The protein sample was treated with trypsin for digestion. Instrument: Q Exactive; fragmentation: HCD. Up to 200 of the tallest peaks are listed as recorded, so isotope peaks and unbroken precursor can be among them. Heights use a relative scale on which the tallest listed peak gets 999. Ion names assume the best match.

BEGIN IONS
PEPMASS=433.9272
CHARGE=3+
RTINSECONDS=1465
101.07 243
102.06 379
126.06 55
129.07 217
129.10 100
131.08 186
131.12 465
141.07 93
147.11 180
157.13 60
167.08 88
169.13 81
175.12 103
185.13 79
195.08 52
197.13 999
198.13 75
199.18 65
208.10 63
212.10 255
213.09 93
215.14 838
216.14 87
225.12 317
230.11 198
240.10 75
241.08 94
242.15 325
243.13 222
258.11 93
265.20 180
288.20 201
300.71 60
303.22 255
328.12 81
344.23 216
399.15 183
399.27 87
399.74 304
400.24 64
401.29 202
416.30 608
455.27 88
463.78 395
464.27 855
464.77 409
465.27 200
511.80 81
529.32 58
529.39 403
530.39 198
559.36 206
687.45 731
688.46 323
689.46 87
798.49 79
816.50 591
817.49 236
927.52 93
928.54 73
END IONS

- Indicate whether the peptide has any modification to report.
  No, none.

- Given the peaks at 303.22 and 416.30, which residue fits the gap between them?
  The difference is 113.08, which corresponds to leucine or isoleucine (L/I), residue mass 113.08.

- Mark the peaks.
  101.07 → imm(Q)
102.06 → a1
129.10 → y1-18
147.11 → y1
157.13 → internal AL-28
185.13 → internal AL
215.14 → a2
216.14 → a2 13C
225.12 → b2-18
230.11 → internal QE-28
240.10 → internal QE-18
242.15 → internal LQ
243.13 → b2
258.11 → internal QE
265.20 → y4(2+)
300.71 → y5(2+)
303.22 → y2
344.23 → y6(2+)
399.27 → y3-17
399.74 → y7-18(2+)
400.24 → y7-18(2+) 13C
416.30 → y3
463.78 → y8-18(2+)
464.27 → y8-17(2+)
464.77 → y8-17(2+) 13C
465.27 → y8-17(2+) 13C2
529.32 → y9(2+)
529.39 → y4
530.39 → y4 13C
687.45 → y6
798.49 → y7-18
816.50 → y7
927.52 → y8-17
928.54 → y8-17 13C

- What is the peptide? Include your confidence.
  ELLQESALIRK
ID confidence: 99%

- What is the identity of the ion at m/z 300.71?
  The ion y5(2+) accounts for m/z 300.71: the last 5 residues (ALIRK), charge 2+.

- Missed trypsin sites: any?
  The enzyme failed to cut after R10, giving a count of 1.

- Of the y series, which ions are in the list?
  y1, y2, y3, y4, y5, y6, y7 and y9.

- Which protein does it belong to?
  Heat shock protein 75 kDa, mitochondrial (TRAP1, Q12931), residues 403 to 413.